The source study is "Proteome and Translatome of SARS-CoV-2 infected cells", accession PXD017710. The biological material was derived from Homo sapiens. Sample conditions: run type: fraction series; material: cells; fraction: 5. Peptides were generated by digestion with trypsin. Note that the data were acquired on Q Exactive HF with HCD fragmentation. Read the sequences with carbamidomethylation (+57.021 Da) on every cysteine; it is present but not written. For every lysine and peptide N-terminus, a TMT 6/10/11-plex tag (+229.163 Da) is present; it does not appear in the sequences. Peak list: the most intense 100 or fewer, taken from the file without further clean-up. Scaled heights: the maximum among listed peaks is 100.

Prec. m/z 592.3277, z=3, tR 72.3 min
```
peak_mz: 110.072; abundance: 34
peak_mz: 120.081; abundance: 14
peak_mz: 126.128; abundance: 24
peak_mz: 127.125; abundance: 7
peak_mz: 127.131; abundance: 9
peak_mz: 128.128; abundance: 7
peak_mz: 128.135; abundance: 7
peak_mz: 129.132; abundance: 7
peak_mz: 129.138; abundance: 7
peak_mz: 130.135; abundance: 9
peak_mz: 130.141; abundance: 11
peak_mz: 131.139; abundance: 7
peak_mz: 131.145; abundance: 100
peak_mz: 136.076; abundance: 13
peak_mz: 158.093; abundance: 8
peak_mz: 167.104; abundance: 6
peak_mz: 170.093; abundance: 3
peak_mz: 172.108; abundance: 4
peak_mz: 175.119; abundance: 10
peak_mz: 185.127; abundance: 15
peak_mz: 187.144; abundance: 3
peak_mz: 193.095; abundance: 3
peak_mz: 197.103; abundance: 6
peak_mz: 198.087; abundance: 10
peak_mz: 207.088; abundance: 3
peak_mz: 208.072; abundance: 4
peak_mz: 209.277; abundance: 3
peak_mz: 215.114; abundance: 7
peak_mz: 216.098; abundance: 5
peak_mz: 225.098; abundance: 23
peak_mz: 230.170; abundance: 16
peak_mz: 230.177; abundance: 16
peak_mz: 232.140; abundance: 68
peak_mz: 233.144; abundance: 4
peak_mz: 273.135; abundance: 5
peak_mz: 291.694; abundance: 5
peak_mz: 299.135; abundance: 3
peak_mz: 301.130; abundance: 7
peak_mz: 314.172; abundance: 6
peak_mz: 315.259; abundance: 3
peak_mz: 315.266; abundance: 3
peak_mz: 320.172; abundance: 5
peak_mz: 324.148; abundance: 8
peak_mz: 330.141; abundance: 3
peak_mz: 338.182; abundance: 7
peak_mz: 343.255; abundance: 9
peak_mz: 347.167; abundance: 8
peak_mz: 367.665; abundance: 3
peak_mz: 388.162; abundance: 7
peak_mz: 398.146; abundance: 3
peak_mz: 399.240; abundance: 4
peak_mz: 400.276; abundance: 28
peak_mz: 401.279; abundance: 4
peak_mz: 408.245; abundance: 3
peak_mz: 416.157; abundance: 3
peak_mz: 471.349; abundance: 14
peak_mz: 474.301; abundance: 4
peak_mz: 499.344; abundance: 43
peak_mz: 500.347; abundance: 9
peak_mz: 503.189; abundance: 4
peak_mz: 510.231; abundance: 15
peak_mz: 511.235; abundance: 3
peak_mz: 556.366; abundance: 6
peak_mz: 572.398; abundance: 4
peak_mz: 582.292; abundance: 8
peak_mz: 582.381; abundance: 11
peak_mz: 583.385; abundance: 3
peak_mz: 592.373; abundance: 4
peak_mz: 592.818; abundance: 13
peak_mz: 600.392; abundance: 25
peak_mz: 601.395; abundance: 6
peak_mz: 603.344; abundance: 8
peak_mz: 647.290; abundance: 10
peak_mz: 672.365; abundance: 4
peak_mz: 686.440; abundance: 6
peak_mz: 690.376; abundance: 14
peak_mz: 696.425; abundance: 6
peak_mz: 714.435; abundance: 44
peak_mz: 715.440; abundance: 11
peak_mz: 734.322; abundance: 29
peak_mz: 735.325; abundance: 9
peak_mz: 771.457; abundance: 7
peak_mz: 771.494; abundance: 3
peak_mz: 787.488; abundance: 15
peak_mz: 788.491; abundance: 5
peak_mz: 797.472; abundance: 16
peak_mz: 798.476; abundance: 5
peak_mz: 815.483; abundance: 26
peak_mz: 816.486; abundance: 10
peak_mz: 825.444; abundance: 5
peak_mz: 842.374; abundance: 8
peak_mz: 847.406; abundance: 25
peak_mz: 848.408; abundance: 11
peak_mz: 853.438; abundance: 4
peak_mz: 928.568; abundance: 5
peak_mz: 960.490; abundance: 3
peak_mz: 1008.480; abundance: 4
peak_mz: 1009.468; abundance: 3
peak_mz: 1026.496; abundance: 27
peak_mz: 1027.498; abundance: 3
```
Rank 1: LGVTNTIISHYDGR
Confidence: secure, 99%
Could also be: none
Modifications: only the fixed ones
Theoretical neutral mass: 1773.9576 Da
Precursor mass error: +2.0 ppm
Measured neutral mass: 1773.961 Da
Annotation: imm H (110.072) | reporter (126.128) | reporter (127.125) | reporter (127.131) | reporter (128.128) | reporter (128.135) | reporter (129.132) | reporter (129.138) | reporter (130.135) | reporter (130.141) | reporter (131.139) | reporter (131.145) | imm Y (136.076) | y1-17 (158.093) | y1 (175.119) | internal-SH-28 (197.103) | internal-TN-18 (198.087) | internal-SH-18 (207.088) | y2-17 (215.114) | internal-TN (216.098) | internal-SH (225.098) | cleaved tag (230.170) | y2 (232.140) | y2 isotope (233.144) | internal-HY-28 (273.135) | internal-HY (301.130) | a1 (315.259) | internal-ISH-18 (320.172) | y5^2+ (324.148) | y3-17 (330.141) | internal-ISH (338.182) | b1 (343.255) | y3 (347.167) | y6^2+ (367.665) | internal-SHY (388.162) | b2 (400.276) | b2 isotope (401.279) | internal-HYD (416.157) | a3 (471.349) | b3 (499.344) | b3 isotope (500.347) | internal-SHYD (503.189) | y4 (510.231) | y4 isotope (511.235) | a4 (572.398) | b4-18 (582.381) | b4-18 isotope (583.385) | b4 (600.392) | b4 isotope (601.395) | y5 (647.290) | a5 (686.440) | b5-18 (696.425) | b5 (714.435) | b5 isotope (715.440) | y6 (734.322) | y6 isotope (735.325) | a6 (787.488) | a6 isotope (788.491) | b6-18 (797.472) | b6-18 isotope (798.476) | b6 (815.483) | b6 isotope (816.486) | y7 (847.406) | y7 isotope (848.408) | b7 (928.568) | y8 (960.490)